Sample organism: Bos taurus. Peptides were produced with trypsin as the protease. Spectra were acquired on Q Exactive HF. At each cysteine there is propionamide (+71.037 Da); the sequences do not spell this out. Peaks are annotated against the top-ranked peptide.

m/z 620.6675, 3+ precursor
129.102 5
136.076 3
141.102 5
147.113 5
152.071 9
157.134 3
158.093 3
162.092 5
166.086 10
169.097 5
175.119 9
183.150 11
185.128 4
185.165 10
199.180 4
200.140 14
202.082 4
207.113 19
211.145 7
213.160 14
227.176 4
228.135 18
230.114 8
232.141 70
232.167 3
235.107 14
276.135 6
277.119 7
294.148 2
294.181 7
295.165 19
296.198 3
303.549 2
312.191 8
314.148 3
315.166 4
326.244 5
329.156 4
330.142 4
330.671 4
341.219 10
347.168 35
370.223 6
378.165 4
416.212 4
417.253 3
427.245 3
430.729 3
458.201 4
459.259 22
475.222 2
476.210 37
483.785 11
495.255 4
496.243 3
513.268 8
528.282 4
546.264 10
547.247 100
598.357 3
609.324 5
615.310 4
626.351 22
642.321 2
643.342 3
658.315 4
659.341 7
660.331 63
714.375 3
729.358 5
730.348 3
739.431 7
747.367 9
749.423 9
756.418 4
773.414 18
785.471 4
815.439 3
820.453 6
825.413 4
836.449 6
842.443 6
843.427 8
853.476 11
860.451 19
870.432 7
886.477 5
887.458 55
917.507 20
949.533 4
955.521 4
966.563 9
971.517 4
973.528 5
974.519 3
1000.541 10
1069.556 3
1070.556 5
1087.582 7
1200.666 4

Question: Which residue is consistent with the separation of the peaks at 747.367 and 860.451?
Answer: The gap equals 113.084 and corresponds to leucine or isoleucine (L/I), which has a residue mass of 113.084.

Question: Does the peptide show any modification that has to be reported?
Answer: Yes, deamidation on N15.

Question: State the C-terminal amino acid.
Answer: Residue: arginine (R).

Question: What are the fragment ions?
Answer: 157.134 = internal LA-CO; 158.093 = y1-NH3; 175.119 = y1; 183.150 = internal PL-CO; 185.128 = internal LA; 199.180 = internal LI-CO; 200.140 = internal NL-CO; 202.082 = internal SN; 207.113 = a2; 211.145 = internal PL; 227.176 = internal LI; 228.135 = internal NL; 232.141 = y2; 235.107 = b2; 294.181 = internal PLT-H2O; 312.191 = internal PLT; 314.148 = b3-H2O; 315.166 = internal SNL; 329.156 = y3-H2O; 330.142 = y3-NH3; 330.671 = y6^2; 341.219 = internal NLI; 347.168 = y3; 416.212 = internal LTSN; 458.201 = y4-H2O; 476.210 = y4; 513.268 = internal PLTSN; 528.282 = b5-H2O; 547.247 = y5; 615.310 = b6-H2O; 626.351 = internal PLTSNL; 642.321 = y6-H2O; 660.331 = y6; 729.358 = b7-H2O; 730.348 = b7-NH3; 747.367 = b7; 773.414 = y7; 842.443 = b8-H2O; 843.427 = b8-NH3; 860.451 = b8; 870.432 = y8-NH3; 887.458 = y8; 955.521 = b9-H2O; 973.528 = b9; 1000.541 = y9; 1070.556 = b10-NH3; 1087.582 = b10; 1200.666 = b11

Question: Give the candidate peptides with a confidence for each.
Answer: FSPLTSNLINLLAEN[Deamidated]GR
P(correct): 99%

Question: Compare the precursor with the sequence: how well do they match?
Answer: The m/z calculates to 620.6669, so the error is +1.0 ppm.

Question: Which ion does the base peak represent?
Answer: The peak at m/z 547.247 belongs to y5, i.e. the last 5 residues (AENGR), charge 1+.